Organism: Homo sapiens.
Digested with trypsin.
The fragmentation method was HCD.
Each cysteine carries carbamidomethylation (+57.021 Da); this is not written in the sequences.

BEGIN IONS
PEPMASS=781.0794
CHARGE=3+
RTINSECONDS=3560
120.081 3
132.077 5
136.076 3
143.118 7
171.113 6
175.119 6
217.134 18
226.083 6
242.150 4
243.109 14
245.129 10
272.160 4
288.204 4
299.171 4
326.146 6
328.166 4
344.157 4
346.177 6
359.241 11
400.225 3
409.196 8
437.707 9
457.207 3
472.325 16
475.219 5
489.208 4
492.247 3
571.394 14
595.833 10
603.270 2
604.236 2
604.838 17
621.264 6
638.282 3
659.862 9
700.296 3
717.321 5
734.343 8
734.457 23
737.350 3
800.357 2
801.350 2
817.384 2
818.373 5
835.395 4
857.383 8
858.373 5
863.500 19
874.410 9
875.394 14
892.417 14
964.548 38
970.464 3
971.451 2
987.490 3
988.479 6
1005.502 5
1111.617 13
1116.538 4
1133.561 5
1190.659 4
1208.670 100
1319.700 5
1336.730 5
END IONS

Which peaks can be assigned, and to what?
175.119 [y1 +R], 288.204 [y2 +L], 359.241 [y3 +A], 472.325 [y4 +I], 571.394 [y5 +V], 734.457 [y6 +Y], 863.500 [y7 +E], 964.548 [y8 +T], 1111.617 [y9 +F], 1208.670 [y10 +P], 604.838 [y10^2+], 1336.730 [y11 +Q], 243.109 [b2 +NQ], 344.157 [b3 +T], 621.264 [b5 +YN], 734.343 [b6 +L], 835.395 [b7 +T], 892.417 [b8 +G], 1005.502 [b9 +L], 1133.561 [b10 +Q], 1190.659 [y10-18], 595.833 [y10-18^2+], 1319.700 [y11-17], 659.862 [y11-18^2+], 226.083 [b2-17], 326.146 [b3-18], 489.208 [b4-18], 604.236 [b5-17], 717.321 [b6-17], 817.384 [b7-18], 818.373 [b7-17], 874.410 [b8-18], 875.394 [b8-17], 987.490 [b9-18], 988.479 [b9-17], 1116.538 [b10-17], 143.118 [int GL-28], 171.113 [int GL], 217.134 [int PF-28], 242.150 [int LQ], 245.129 [int PF], 272.160 [int LTG], 299.171 [int GLQ], 328.166 [int PFT-18], 346.177 [int PFT], 475.219 [int PFTE], 492.247 [int TYNL], 638.282 [int PFTEY], 737.350 [int PFTEYV], 120.081 [imm(F)], 136.076 [imm(Y)]

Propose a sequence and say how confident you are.
NQTYNLTGLQPFTEYVIALR
Reliability: near certain, 99%

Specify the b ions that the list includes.
b2, b3, b5, b6, b7, b8, b9 and b10.